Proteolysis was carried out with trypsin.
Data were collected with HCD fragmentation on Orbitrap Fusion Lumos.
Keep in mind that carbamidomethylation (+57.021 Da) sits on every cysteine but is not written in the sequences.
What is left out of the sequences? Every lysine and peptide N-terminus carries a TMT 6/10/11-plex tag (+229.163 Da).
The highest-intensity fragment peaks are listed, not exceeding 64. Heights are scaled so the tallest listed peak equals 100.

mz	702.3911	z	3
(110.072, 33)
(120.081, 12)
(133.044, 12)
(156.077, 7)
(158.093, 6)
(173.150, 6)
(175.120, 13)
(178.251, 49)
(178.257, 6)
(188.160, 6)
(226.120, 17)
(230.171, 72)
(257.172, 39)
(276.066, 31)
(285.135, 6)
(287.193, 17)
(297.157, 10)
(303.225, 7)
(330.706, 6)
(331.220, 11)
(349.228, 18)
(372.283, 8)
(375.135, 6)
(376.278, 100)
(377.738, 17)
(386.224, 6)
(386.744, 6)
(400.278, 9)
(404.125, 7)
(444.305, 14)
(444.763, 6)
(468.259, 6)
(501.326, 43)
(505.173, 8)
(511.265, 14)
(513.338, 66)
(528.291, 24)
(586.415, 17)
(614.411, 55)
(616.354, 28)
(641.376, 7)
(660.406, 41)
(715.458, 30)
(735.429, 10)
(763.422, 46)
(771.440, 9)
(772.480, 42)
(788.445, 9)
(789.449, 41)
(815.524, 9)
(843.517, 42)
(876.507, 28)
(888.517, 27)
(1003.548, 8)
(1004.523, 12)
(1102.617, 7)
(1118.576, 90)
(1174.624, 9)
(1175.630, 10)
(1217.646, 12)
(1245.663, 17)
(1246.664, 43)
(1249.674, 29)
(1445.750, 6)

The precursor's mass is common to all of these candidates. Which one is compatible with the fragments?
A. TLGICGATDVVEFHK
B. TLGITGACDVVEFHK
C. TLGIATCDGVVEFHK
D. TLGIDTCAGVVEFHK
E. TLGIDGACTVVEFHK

B fits best. In terms of matched b and y ions, the counts are 17 for A, 20 for B, 15 for C, 15 for D and 15 for E.

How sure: 99%
Fragment assignments:
376.278  y1
1118.576  b9
230.171  tag ion
513.338  y2
614.411  b4
501.326  b3
772.480  b6
843.517  b7
789.449  y4
660.406  y3
257.172  y2²⁺
110.072  H immonium
276.066  internal CD
715.458  b5
888.517  y5
586.415  a4
444.305  b2
133.044  C(cam) immonium
1217.646  b10
120.081  F immonium
331.220  b1
771.440  y4-H2O
815.524  a7
1003.548  b8
1102.617  y7
303.225  a1
404.125  internal GACD
1445.750  b12
330.706  y3²⁺
375.135  internal CDV
444.763  y5²⁺
386.224  y4-H2O²⁺
285.135  internal FH